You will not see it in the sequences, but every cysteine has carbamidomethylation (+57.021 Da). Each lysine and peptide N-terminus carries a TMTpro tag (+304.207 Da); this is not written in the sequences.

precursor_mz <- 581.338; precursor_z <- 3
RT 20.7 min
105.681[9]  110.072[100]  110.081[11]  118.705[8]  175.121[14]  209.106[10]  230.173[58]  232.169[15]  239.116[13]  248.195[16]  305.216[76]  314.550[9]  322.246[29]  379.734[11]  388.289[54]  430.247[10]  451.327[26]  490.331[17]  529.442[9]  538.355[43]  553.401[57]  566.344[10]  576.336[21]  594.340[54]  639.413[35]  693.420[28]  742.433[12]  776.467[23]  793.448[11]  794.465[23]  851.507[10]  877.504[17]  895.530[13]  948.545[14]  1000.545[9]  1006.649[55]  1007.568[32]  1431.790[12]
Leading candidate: TSTVTTAHTSK
P(correct): 99%
Close rivals: -
Modified residues: only the fixed ones
Calculated mass: 1740.9867 Da
Bonds covered: 8 of 10
Protein match: Ral GTPase-activating protein subunit beta (Ralgapb, Q8BQZ4)
Residues: 398-408
Observed mass: 1740.992 Da
Stretches of unproven order: T1-T3
Ions assigned: {"Imm-H": 110.07, "tag ion": 305.22, "y4-H2O 2+": 379.73, "y1": 451.33, "y2": 538.36, "a3": 566.34, "b3-H2O": 576.34, "b3": 594.34, "y3": 639.41, "b4": 693.42, "y4": 776.47, "b5": 794.47, "b6-H2O": 877.50, "b6": 895.53, "y6": 948.55}

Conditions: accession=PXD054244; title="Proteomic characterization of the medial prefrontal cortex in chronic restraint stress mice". Sample source (organism): Mus musculus. Conditions of this sample: material: medial prefrontal cortex. Protease: trypsin. MS instrument: Orbitrap Fusion Lumos.